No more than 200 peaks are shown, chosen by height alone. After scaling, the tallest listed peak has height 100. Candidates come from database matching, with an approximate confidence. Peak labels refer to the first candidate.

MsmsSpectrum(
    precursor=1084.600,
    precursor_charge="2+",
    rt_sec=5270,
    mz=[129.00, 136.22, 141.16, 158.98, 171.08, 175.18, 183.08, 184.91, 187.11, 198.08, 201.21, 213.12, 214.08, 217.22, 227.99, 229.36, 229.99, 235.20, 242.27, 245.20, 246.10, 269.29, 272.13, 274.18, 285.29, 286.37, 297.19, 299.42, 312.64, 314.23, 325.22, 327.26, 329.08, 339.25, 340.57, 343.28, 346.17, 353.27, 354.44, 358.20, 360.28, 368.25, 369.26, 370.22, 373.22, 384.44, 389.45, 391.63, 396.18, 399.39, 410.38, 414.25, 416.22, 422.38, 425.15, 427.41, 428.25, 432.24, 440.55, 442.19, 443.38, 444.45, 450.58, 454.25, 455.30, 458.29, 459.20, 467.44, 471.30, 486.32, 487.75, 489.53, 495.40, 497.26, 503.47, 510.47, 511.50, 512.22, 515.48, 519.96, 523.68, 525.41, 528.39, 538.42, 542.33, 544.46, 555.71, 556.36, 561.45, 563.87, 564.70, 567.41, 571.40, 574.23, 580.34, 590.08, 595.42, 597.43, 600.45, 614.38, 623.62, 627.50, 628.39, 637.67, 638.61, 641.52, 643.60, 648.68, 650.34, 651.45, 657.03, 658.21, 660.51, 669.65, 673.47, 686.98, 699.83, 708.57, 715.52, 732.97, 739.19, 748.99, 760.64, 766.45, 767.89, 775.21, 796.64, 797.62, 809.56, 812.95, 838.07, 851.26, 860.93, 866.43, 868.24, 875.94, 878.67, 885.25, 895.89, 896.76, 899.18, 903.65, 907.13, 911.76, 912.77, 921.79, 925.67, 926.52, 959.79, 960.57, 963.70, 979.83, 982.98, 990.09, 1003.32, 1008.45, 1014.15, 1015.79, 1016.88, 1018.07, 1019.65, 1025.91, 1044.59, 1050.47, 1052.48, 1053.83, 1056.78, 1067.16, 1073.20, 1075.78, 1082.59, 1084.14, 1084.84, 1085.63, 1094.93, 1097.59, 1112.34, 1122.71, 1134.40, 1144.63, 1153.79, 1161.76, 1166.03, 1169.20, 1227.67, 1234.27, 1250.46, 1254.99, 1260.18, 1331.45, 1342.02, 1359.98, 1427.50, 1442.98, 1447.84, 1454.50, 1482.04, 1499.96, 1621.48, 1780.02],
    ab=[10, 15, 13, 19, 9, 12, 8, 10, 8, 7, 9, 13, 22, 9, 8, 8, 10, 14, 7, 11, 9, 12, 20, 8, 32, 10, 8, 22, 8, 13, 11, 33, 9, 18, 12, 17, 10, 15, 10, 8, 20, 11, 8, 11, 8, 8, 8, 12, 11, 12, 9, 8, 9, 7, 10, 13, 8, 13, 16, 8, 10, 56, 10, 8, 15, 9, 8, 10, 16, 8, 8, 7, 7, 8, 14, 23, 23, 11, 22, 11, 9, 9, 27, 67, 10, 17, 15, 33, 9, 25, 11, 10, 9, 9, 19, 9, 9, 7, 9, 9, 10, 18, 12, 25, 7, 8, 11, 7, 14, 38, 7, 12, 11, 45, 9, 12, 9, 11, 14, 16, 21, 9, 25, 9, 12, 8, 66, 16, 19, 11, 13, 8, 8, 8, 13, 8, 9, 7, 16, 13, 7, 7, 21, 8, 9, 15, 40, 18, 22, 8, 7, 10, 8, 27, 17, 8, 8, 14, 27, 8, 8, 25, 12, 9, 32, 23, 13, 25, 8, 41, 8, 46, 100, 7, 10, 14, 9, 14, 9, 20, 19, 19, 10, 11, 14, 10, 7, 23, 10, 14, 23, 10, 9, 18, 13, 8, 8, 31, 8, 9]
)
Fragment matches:
ion	m/z
y1	175.18
y4	444.45
y5	515.48
y8	796.64
y9	925.67
y11	1153.79
y12	1254.99
y13	1342.02
y14	1442.98
y15	1499.96
y19 2+	921.79
b4	327.26
b6	455.30
b7	556.36
b8	669.65
b13	1144.63
b7-H2O	538.42
b8-H2O	651.45
b9-H2O	708.57
b10-H2O	809.56
a7	528.39
a8	641.52
a6 or y4-NH3	427.41
precursor-H2O 2+	1075.78
y8 iso1	797.62
y9 iso1	926.52
Likeliest peptide: AAALAGTLGTSTEVEPALAGLVR
Match probability: 0.99
Modified residues: none | Calculated mass: 2167.1848 Da | Matched intensity: 25% | Bond coverage: 14 of 22 | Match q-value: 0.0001 | Observed mass: 2167.185 Da

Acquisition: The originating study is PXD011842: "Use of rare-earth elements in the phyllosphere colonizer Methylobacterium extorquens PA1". Organism of origin: Methylorubrum extorquens PA1. Sample conditions: strain: PA1; material: bacterial cells. Digest: trypsin. Run on Orbitrap Fusion, fragmented with HCD. Expect fragment mass errors of up to 0.5 m/z.